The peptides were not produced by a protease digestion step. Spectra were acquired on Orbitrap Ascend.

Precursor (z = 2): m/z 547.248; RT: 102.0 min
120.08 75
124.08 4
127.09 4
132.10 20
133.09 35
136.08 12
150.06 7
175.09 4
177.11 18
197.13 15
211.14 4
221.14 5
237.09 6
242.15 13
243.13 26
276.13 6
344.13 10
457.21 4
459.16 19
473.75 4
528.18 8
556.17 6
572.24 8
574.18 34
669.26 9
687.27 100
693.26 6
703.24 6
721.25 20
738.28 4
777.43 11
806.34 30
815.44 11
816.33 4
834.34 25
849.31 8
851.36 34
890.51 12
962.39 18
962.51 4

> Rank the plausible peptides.
IPMDDDFQL
Probability correct: 99%

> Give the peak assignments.
132.10 y1
211.14 b2
457.21 b4
572.24 b5
687.27 b6
834.34 b7
962.39 b8
242.15 y2-18
243.13 y2-17
669.26 b6-18
816.33 b7-18
806.34 a7
276.13 internal-FQ
344.13 internal-PMD
459.16 internal-PMDD
574.18 internal-PMDDD
721.25 internal-PMDDDF
120.08 F immonium

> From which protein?
Hypoxia-inducible factor 1-alpha (HIF1A, Q16665), residues 566 to 574.

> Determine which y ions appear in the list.
y1.